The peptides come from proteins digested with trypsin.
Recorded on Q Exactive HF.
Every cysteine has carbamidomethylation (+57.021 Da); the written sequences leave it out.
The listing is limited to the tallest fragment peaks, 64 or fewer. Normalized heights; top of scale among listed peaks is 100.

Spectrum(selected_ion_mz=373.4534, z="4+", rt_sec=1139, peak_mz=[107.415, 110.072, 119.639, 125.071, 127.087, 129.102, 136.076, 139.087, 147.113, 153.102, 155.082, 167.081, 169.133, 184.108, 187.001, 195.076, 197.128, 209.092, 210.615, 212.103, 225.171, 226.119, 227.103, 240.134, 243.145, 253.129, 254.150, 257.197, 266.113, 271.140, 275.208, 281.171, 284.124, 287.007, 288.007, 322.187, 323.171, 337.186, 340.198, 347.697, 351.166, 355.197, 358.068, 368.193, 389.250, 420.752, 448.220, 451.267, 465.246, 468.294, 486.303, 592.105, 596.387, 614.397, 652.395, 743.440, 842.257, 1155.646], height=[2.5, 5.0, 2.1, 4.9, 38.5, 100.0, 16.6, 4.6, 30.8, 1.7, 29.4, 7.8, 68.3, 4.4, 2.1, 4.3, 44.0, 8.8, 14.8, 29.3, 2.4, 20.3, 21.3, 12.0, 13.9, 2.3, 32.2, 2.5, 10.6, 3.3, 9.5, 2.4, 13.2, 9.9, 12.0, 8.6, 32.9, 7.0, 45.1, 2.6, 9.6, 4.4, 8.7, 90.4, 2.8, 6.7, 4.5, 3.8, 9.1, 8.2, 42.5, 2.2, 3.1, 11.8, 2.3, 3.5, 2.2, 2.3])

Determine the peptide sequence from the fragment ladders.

The precursor appears at m/z 373.4534 with charge 4+; its neutral mass is 1489.784 Da.

In the y series, reading runs from the C-terminus and begins at water plus a proton (19.018):
y1 147.113: +128.095 = K
y2 275.208: +128.095 = K
y3 389.250: +114.042 = N
y4 486.303: +97.053 = P
y5 614.397: +128.094 = K
y6 743.440: +129.043 = E
Beyond the last y ion, up to the whole peptide (MH+): 747.35 = unidentified residues

Stepping through the b ions from the N-terminus, beginning from a proton (1.007):
b2 197.128: +196.121 = possibly P + V (order not shown)
b3 254.150: +57.022 = G
b4 368.193: +114.043 = N
b5 465.246: +97.053 = P

From b 465.246, y 743.440 and the neutral mass: 283.11 = possibly P + W (order not shown)

From these steps alone: [196.121 Da]GNP[283.11 Da]EKPNKK.

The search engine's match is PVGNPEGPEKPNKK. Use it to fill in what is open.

196.121: PV, 196.121 by calculation
283.11: EGP, 283.117 by calculation
The peptide's calculated mass is 1489.789 Da.

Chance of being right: 99%
Peak identities: 127.087 is internal-GP-CO; 129.102 is y1-H2O; 147.113 is y1; 155.082 is internal-GP; 169.133 is a2; 184.108 is internal-NP-CO; 197.128 is b2; 209.092 is internal-PE-H2O; 212.103 is internal-NP; 227.103 is internal-PE; 243.145 is internal-NK; 254.150 is b3; 257.197 is y2-H2O; 266.113 is internal-PEG-H2O; 271.140 is internal-VGN; 275.208 is y2; 284.124 is internal-PEG; 337.186 is internal-PEK-H2O; 340.198 is a4; 351.166 is b4-NH3; 355.197 is internal-PEK; 368.193 is b4; 389.250 is y3; 420.752 is y7(2+); 448.220 is b5-NH3; 465.246 is b5; 468.294 is y4-H2O; 486.303 is y4; 614.397 is y5; 743.440 is y6